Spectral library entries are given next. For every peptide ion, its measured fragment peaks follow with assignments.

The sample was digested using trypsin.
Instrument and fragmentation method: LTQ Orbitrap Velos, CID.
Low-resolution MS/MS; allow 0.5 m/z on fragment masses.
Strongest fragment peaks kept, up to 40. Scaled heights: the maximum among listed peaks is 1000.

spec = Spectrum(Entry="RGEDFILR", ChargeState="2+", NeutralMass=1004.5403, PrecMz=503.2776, moz=np.array([175.09, 242.22, 269.03, 271.19, 281.07, 292.08, 343.25, 415.09, 441.28, 458.27, 459.27, 473.73, 481.41, 485.10, 486.09, 491.57, 494.07, 494.95, 548.43, 549.45, 605.31, 647.48, 663.47, 690.46, 714.44, 715.43, 718.42, 719.45, 736.53, 763.48, 764.49, 777.54, 803.54, 823.67, 831.53, 832.51, 849.54, 850.58, 946.60, 947.59]), y=np.array([132, 61, 64, 52, 143, 89, 55, 87, 110, 677, 113, 77, 52, 97, 113, 46, 399, 1000, 792, 179, 89, 48, 74, 78, 389, 61, 243, 64, 98, 287, 121, 73, 95, 45, 266, 87, 132, 48, 71, 45]), ann=["y1", "", "", "y2-NH3", "", "", "b3", "", "b4-NH3", "b4", "b4 isotope", "", "", "", "", "", "p-H2O++", "", "y4", "y4 isotope", "b5", "", "y5", "a6", "", "", "b6", "b6 isotope", "", "", "", "", "a7", "", "b7", "", "y7", "y7 isotope", "", ""])
Reliability: 0.99

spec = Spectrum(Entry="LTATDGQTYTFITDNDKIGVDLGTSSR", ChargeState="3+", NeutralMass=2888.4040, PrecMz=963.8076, moz=np.array([620.44, 735.45, 789.65, 840.56, 845.89, 846.69, 881.04, 886.86, 891.51, 892.75, 897.13, 919.43, 920.36, 926.50, 941.57, 945.73, 952.04, 952.78, 1004.68, 1051.85, 1052.68, 1102.36, 1103.28, 1158.01, 1166.54, 1185.96, 1186.75, 1194.95, 1195.74, 1243.38, 1252.40, 1253.26, 1294.02, 1302.97, 1303.78, 1329.42, 1330.22, 1338.50, 1339.35, 1389.06]), y=np.array([163, 141, 310, 185, 99, 123, 156, 639, 248, 579, 274, 163, 510, 144, 99, 126, 403, 176, 97, 429, 217, 745, 269, 169, 252, 138, 105, 1000, 387, 109, 826, 308, 103, 653, 450, 175, 114, 895, 382, 98]), ann=["y6", "y7", "y15++", "", "y16++", "", "", "", "y9", "y25+++", "", "y17++", "", "y26+++", "", "", "", "", "y10", "y19++", "", "y20++", "", "", "y21++", "", "", "y22++", "", "y23-H2O++", "y23++", "", "", "y24++", "", "y25-H2O++", "", "y25++", "", "y26++"])
Reliability: 0.99